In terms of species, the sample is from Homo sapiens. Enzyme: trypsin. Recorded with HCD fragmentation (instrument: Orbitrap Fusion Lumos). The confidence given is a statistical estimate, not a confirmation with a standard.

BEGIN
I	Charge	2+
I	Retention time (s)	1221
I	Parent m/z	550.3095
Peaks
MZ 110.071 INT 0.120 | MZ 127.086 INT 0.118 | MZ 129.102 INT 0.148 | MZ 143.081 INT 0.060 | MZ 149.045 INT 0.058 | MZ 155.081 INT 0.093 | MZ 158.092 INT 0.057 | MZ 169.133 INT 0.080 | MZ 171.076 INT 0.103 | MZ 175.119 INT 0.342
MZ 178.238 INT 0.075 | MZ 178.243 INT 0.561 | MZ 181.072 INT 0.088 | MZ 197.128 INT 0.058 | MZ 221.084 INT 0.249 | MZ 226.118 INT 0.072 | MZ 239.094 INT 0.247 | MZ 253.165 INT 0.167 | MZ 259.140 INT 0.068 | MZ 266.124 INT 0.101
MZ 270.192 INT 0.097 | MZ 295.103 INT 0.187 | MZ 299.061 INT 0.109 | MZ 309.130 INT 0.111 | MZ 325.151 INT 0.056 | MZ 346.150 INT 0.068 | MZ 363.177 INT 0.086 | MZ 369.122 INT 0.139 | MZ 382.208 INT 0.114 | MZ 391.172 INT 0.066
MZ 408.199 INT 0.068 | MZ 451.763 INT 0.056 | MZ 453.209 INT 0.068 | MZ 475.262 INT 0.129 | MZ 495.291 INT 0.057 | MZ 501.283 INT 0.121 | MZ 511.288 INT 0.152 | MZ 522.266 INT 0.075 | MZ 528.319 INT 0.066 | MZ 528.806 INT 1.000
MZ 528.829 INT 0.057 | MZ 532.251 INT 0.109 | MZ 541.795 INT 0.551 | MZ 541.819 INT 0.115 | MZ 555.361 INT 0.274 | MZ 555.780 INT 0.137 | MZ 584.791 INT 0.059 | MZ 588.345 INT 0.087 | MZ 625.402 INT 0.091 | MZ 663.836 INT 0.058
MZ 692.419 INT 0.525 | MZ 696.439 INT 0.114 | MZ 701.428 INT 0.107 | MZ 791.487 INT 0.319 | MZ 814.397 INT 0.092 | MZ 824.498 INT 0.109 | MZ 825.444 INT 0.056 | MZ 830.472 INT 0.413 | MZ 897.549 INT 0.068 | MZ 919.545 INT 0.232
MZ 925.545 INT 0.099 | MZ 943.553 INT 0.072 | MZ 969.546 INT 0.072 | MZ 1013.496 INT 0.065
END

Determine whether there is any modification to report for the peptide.
Affirmative: carbamylation on the N-terminus.

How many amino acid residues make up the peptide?
It contains 9 residues.

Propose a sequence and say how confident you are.
1. (+43.01)-HQVHGPLLR: 85%
2. none of these: 15%

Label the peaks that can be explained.
175.119: y1 | 555.361: y5 | 692.419: y6 | 791.487: y7 | 919.545: y8 | 181.072: b1 | 309.130: b2 | 408.199: b3 | 158.092: y1-NH3 | 270.192: y2-H2O | 451.763: y8-NH3^2 | 391.172: b3-NH3 | 541.795: p-NH3^2 | 110.071: immonium H

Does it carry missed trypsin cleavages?
Zero missed sites.

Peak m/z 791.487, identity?
That's y7 at m/z 791.487, in other words the last 7 residues (VHGPLLR), charge 1+.

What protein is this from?
Basement membrane-specific heparan sulfate proteoglycan core protein (HSPG2, P98160), residues 2871 to 2879.